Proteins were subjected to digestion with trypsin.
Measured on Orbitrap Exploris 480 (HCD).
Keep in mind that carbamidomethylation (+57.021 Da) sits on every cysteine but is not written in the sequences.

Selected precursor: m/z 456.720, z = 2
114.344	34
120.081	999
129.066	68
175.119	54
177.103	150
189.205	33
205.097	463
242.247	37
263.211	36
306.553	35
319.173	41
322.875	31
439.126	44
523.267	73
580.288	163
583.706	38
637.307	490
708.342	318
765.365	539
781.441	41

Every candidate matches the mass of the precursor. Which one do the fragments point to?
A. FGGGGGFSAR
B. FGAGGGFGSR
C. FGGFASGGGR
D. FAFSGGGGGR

The answer is B, FGAGGGFGSR. Looking at matched b and y ions, we get 4 for A, 8 for B, 4 for C and 2 for D.

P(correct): 0.99
Fragment assignments: 120.081 [F immonium], 765.365 [y9], 637.307 [y7], 205.097 [b2], 708.342 [y8], 580.288 [y6], 177.103 [a2], 523.267 [y5], 129.066 [int GA], 175.119 [y1], 319.173 [y3]